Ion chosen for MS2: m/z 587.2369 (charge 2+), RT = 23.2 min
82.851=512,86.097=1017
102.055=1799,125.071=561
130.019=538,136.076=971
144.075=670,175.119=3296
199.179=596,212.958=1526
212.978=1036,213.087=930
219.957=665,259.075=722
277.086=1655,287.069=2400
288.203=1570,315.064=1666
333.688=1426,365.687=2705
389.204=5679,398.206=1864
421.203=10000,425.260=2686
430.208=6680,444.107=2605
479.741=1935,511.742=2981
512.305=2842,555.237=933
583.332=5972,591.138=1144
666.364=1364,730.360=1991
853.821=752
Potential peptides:
1. C(+47.98)YEM(+15.99)ASHLR: 90%
Formula: C46H72N14O18S2; Precursor error: +0.2 ppm; Share of listed intensity explained: 78%; Bonds covered: 7 of 8; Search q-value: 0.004; Protein match: Profilin-1 (PFN1, P02584); Observed mass: 1172.459 Da; Residues whose order the peaks leave open: A5-S6
Explained peaks: 421.20 (y7-H2O^2) | 430.21 (y7^2) | 583.33 (y5) | 175.12 (y1) | 511.74 (y8^2) | 365.69 (y6^2) | 425.26 (y3) | 444.11 (b3) | 287.07 (a2) | 730.36 (y6) | 479.74 (y8-CH4SO^2) | 398.21 (y7-CH4SO^2) | 102.06 (imm E) | 315.06 (b2) | 277.09 (internal-EM(+15.99)) | 288.20 (y2) | 333.69 (y6-CH4SO^2) | 666.36 (y6-CH4SO) | 591.14 (b4) | 86.10 (imm L/I) | 136.08 (imm Y) | 555.24 (precursor-CH4SO^2) | 259.08 (internal-EM(+15.99)-H2O)

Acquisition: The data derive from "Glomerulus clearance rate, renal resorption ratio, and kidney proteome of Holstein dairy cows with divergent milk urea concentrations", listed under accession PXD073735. Organism: Bos taurus. Cleaved with trypsin. Measurements were performed with Q Exactive HF as the instrument.